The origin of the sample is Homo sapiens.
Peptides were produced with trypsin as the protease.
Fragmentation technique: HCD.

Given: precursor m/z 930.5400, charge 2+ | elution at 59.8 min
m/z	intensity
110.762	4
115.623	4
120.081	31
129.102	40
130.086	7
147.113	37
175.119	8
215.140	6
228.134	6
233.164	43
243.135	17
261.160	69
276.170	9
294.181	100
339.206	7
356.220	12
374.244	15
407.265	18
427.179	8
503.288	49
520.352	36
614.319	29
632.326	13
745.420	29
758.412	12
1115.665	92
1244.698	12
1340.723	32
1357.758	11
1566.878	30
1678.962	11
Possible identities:
1. LFLELEPQVRDIIFK (0.90)
Molecular formula: C89H142N20O23 | Calculated mass: 1859.0557 Da | Error: +5.3 ppm | Cleavages seen: 9 of 14 | Protein match: COP9 signalosome complex subunit 1 (GPS1, Q13098) | Protein positions: 318-332 | Precursor neutral mass: 1859.065 Da
Labelled peaks: 120.081 [immonium F] | 129.102 [y1-H2O] | 130.086 [y1-NH3] | 147.113 [y1] | 215.140 [internal LE-CO] | 228.134 [internal QV] | 233.164 [a2] | 243.135 [internal LE] | 261.160 [b2] | 276.170 [y2-H2O] | 294.181 [y2] | 356.220 [internal LEL] | 374.244 [b3] | 407.265 [y3] | 503.288 [b4] | 520.352 [y4] | 745.420 [b6] | 1115.665 [y9] | 1244.698 [y10] | 1340.723 [b11] | 1566.878 [b13]